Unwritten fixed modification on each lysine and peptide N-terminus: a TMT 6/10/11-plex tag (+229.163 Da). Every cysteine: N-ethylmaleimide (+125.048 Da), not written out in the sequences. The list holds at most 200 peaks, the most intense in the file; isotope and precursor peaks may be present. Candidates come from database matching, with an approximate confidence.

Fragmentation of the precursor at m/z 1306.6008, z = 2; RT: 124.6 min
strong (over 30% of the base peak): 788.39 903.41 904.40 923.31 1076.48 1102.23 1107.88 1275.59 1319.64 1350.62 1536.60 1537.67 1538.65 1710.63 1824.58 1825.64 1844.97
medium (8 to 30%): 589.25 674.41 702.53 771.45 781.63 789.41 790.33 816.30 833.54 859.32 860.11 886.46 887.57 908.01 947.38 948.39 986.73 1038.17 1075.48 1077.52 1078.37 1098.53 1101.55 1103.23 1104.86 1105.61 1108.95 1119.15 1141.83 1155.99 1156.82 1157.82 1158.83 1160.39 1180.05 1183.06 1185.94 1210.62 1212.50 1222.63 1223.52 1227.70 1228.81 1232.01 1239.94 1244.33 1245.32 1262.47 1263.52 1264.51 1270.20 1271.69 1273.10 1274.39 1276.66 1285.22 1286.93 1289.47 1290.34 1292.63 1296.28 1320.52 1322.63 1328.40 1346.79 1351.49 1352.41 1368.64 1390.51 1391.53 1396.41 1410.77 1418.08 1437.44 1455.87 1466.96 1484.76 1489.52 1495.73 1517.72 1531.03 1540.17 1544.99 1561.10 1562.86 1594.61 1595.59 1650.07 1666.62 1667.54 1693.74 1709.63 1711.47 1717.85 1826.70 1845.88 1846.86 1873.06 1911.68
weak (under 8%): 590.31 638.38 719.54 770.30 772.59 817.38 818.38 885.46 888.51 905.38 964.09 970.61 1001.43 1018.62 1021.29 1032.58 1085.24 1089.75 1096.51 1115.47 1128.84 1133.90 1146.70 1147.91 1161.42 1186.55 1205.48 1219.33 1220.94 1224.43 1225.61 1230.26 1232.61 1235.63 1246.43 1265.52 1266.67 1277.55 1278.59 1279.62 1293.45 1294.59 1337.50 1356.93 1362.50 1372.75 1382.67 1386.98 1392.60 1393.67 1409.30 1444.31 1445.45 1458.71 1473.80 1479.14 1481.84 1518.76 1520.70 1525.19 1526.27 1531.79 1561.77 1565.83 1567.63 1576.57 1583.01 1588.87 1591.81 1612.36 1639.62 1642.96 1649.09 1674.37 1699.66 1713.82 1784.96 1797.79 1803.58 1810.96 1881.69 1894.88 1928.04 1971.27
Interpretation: MCINMEWGAFGDDGTLNDIR [almost certain]
Mods: only the fixed ones | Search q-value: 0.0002 | Taxon: Mus musculus | Precursor neutral mass: 2611.187 Da
Identified fragments:
m/z 788.39: y7
m/z 903.41: y8
m/z 1075.48: y10
m/z 1222.63: y11
m/z 1350.62: y13
m/z 1536.60: y14
m/z 833.54: y15^2
m/z 589.25: b2
m/z 816.30: b4
m/z 947.38: b5
m/z 1076.48: b6
m/z 1262.47: b7
m/z 1319.64: b8
m/z 1390.51: b9
m/z 1537.67: b10
m/z 1594.61: b11
m/z 1709.63: b12
m/z 1824.58: b13
m/z 1881.69: b14
m/z 885.46: y8-H2O
m/z 1001.43: y9-NH3
m/z 1205.48: y11-NH3
m/z 1520.70: b10-NH3
m/z 1576.57: b11-H2O
m/z 674.41: a3
m/z 1362.50: a9
m/z 590.31: b2 M+1
m/z 789.41: y7 M+1
m/z 817.38: b4 M+1
m/z 904.40: y8 M+1
m/z 1077.52: b6 M+1
m/z 1223.52: y11 M+1
m/z 1320.52: b8 M+1
m/z 1351.49: y13 M+1
m/z 1538.65: b10 M+1

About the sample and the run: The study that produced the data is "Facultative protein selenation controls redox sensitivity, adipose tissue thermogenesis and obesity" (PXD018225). Sample from Mus musculus. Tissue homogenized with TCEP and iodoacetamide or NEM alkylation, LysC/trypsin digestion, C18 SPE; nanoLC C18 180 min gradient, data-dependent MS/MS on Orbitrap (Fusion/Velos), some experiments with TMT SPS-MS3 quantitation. Proteolytic enzyme: trypsin. Peptides were fragmented with CID and the spectra were recorded on LTQ Orbitrap Velos. Fragment m/z values are accurate only to about 0.5.